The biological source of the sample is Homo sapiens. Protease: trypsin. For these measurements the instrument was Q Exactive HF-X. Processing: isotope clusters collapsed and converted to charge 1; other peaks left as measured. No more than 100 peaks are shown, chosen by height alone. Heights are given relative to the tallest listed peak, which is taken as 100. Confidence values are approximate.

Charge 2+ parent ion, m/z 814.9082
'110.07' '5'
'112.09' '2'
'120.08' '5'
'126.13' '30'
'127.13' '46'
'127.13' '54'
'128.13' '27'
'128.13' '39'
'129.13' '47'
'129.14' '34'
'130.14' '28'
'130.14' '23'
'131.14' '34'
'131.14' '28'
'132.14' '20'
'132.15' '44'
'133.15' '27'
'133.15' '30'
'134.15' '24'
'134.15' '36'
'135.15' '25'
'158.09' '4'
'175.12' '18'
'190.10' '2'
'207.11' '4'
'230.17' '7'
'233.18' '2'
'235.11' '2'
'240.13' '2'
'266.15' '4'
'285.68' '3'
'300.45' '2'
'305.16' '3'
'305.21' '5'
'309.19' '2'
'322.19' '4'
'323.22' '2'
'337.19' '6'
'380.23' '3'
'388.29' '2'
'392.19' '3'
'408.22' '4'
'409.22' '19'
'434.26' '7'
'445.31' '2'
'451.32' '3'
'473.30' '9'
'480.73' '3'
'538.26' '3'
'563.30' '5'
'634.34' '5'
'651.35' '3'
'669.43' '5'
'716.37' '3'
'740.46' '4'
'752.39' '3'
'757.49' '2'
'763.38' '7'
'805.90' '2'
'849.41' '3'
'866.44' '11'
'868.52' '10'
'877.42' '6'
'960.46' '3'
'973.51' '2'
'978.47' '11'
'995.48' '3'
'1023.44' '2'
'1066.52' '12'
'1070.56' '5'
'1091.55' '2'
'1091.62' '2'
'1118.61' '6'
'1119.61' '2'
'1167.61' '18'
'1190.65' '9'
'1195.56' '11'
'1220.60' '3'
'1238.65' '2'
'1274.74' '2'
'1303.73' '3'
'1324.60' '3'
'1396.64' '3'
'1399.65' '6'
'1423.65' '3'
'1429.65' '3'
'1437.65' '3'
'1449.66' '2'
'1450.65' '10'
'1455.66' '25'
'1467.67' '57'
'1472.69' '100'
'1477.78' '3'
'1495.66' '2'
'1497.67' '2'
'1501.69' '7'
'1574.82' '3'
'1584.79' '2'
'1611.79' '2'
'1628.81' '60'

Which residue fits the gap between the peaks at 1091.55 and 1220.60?
The two peaks differ by 129.05; this matches glutamine (Q) with deamidation, residue mass 129.04.

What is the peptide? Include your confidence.
[TMTpro]-EEAENTLQ[Deamidated]SFR
Reliability: firm, 99%

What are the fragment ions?
y1 175.12, y2 322.19, y3 409.22, y4 538.26, y5 651.35, y6 752.39, y7 866.44, y8 995.48, y9 1066.52, y10 1195.56, b1 434.26, b2 563.30, b3 634.34, b4 763.38, b5 877.42, b6 978.47, b7 1091.55, b8 1220.60, y1-NH3 158.09, y2-NH3 305.16, y3-NH3 392.19, y7-NH3 849.41, b6-H2O 960.46, parent-H2O²⁺ 805.90, parent 1628.81, imm(R-NH3) 112.09, imm(F) 120.08, tag ion 305.21, reporter ion 126.13, reporter ion 127.13, reporter ion 127.13, reporter ion 128.13, reporter ion 128.13, reporter ion 129.13, reporter ion 129.14, reporter ion 130.14, reporter ion 130.14, reporter ion 131.14, reporter ion 131.14, reporter ion 132.14, reporter ion 132.15, reporter ion 133.15, reporter ion 133.15, reporter ion 134.15, reporter ion 134.15, reporter ion 135.15